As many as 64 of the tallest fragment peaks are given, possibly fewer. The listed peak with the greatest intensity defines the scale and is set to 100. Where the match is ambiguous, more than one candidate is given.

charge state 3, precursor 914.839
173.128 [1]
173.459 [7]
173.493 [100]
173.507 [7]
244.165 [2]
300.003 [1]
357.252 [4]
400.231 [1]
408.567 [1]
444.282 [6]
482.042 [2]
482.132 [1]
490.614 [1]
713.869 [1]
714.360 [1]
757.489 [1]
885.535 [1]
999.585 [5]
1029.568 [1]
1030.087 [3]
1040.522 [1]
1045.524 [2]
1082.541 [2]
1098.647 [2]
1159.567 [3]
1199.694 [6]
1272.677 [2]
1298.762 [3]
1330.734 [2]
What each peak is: 357.252 [y3 +PLK]; 444.282 [y4 +S]; 757.489 [y7 +SLL]; 885.535 [y8 +Q]; 999.585 [y9 +N]; 1098.647 [y10 +V]; 1199.694 [y11 +T]; 1298.762 [y12 +V]; 1045.524 [b12]; 1159.567 [b14 +GG]; 173.128 [a2]
Candidate sequences:
1. SLVGGYGGPSGLGGITAVTVNQSLLSPLK | good
Formula: C122H204N32O39
Calculated mass: 2741.4963 Da
Bonds covered: 10 of 28
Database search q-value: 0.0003
Neutral mass: 2741.495 Da
Residues whose order the peaks leave open: S1-L12, I15-A17, S23-L25, P27-K29

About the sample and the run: Sample from Sus scrofa. Vocal fold dECM made by NaCl lysis, nuclease and isopropanol washes, then cryomilling. Lysates run as a single stacking gel band, reduced with DTT, alkylated with iodoacetic acid, trypsin digested. Nano-LC C18 3 h gradient, Orbitrap Fusion, HCD top speed. Proteins were proteolysed with trypsin. Instrument: Orbitrap Fusion.